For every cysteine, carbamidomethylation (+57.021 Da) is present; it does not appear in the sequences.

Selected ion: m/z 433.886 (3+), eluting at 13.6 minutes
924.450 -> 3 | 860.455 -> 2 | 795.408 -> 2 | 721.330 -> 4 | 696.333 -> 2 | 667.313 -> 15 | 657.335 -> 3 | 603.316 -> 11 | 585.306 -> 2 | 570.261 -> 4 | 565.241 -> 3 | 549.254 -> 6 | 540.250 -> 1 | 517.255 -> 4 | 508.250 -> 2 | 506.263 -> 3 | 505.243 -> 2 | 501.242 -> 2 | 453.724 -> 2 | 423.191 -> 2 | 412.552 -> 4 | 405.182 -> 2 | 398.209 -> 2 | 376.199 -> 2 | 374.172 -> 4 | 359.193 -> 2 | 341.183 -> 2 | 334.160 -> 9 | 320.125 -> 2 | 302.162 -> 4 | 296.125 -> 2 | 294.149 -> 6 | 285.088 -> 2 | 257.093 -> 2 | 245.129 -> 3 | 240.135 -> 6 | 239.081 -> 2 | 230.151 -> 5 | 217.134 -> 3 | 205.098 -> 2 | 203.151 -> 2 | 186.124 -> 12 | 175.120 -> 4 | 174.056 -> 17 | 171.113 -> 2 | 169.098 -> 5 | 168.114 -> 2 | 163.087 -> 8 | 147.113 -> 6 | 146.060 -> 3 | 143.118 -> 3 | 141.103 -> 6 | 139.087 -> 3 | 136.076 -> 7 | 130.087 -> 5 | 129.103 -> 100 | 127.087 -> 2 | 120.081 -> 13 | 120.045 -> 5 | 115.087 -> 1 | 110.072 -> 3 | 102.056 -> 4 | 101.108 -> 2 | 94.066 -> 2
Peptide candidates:
1) GKW(kyn)EKPFEM(ox)K 0.90
PTMs: oxidation to kynurenine on W3 and oxidation on M9 | Elemental formula: C59H90N14O17S | Theoretical neutral mass: 1298.6329 Da | Intensity explained: 67% | From protein: Alpha-1-antiproteinase (SERPINA1, P34955) | Precursor neutral mass: 1298.636 Da | Order not fixed by the main ion series: G1-K2
Explained peaks:
924.450 -> 3 (y7) | 860.455 -> 2 (y7-64) | 795.408 -> 2 (y6) | 721.330 -> 4 (none) | 696.333 -> 2 (none) | 667.313 -> 15 (y5) | 657.335 -> 3 (none) | 603.316 -> 11 (y5-64) | 585.306 -> 2 (none) | 570.261 -> 4 (y4) | 565.241 -> 3 (none) | 549.254 -> 6 (y8-17^2) | 540.250 -> 1 (none) | 517.255 -> 4 (none) | 508.250 -> 2 (none) | 506.263 -> 3 (y4-64) | 505.243 -> 2 (b4) | 501.242 -> 2 (none) | 453.724 -> 2 (y7-18^2) | 423.191 -> 2 (y3) | 412.552 -> 4 (parent-64^3) | 405.182 -> 2 (y3-18) | 398.209 -> 2 (y6^2) | 376.199 -> 2 (b3) | 374.172 -> 4 (PFE internal) | 359.193 -> 2 (y3-64) | 341.183 -> 2 (none) | 334.160 -> 9 (y5^2) | 320.125 -> 2 (none) | 302.162 -> 4 (y5-64^2) | 296.125 -> 2 (none) | 294.149 -> 6 (y2) | 285.088 -> 2 (none) | 257.093 -> 2 (none) | 245.129 -> 3 (none) | 240.135 -> 6 (none) | 239.081 -> 2 (none) | 230.151 -> 5 (y2-64) | 217.134 -> 3 (none) | 205.098 -> 2 (none) | 203.151 -> 2 (none) | 186.124 -> 12 (b2) | 175.120 -> 4 (none) | 174.056 -> 17 (none) | 171.113 -> 2 (none) | 169.098 -> 5 (b2-17) | 168.114 -> 2 (b2-18) | 163.087 -> 8 (none) | 147.113 -> 6 (y1) | 146.060 -> 3 (none) | 143.118 -> 3 (none) | 141.103 -> 6 (none) | 139.087 -> 3 (none) | 136.076 -> 7 (none) | 130.087 -> 5 (y1-17) | 129.103 -> 100 (y1-18) | 127.087 -> 2 (none) | 120.081 -> 13 (imm. F) | 120.045 -> 5 (none) | 115.087 -> 1 (none) | 110.072 -> 3 (none) | 102.056 -> 4 (imm. E) | 101.108 -> 2 (imm. K) | 94.066 -> 2 (none)

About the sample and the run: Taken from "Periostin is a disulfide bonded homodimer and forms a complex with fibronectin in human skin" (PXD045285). The sample comes from Homo sapiens. The digesting enzyme was trypsin. Instrument used: Orbitrap Eclipse. Fragmentation used: HCD.